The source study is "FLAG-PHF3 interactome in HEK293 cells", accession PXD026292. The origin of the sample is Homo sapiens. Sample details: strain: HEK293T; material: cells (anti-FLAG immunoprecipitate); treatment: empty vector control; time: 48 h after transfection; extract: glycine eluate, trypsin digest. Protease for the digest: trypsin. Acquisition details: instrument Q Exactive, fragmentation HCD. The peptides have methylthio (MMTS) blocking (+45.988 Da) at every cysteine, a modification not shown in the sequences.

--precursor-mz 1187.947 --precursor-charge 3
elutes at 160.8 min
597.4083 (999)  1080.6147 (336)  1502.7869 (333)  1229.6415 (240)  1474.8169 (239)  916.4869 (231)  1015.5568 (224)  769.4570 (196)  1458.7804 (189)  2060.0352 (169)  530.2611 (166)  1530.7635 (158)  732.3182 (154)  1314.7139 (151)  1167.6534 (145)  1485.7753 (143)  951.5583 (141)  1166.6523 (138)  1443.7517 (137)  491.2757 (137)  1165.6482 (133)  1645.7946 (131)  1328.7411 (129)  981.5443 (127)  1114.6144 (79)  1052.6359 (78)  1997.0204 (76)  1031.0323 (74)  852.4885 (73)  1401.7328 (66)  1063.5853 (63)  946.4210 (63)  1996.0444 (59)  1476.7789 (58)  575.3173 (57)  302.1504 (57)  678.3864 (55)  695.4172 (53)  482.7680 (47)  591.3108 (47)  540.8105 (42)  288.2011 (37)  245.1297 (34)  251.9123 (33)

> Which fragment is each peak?
* 288.2011 = y2 +LR
* 597.4083 = y5 +PVL
* 769.4570 = y7 +GD
* 916.4869 = y8 +M(+15.99)
* 1015.5568 = y9 +V
* 1114.6144 = y10 +V
* 1229.6415 = y11 +D
* 1328.7411 = y12 +V
* 1443.7517 = y13 +D
* 1530.7635 = y14 +S
* 1645.7946 = y15 +D
* 2060.0352 = y19
* 695.4172 = b6
* 981.5443 = b9 +SQA
* 491.2757 = b9++
* 1080.6147 = b10 +V
* 540.8105 = b10++
* 1167.6534 = b11 +S
* 1314.7139 = b12 +F
* 1401.7328 = b13 +S
* 1502.7869 = b14 +T
* 852.4885 = y8-CH4SO
* 951.5583 = y9-CH4SO
* 1165.6482 = y11-CH4SO
* 678.3864 = b6-NH3
* 482.7680 = b9-NH3++
* 1063.5853 = b10-NH3
* 575.3173 = b11-H2O++
* 1485.7753 = b14-NH3
* 245.1297 = internal PF
* 302.1504 = internal PFG
* 530.2611 = internal PFGLD
* 1166.6523 = y11-CH4SO isotope

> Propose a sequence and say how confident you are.
QLSRPLSQAVSFSTPFGLDSDVDVVM(+15.99)GDPVLLR, secure, 99%

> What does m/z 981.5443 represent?
Ion b9 is the peak at m/z 981.5443: the first 9 residues (QLSRPLSQA), charge 1+.

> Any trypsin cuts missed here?
No missed sites.

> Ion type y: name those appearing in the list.
y2, y5, y7, y8, y9, y10, y11, y12, y13, y14, y15 and y19.

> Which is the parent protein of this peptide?
Calmodulin-regulated spectrin-associated protein 3 (CAMSAP3, Q9P1Y5), residues 396 to 428.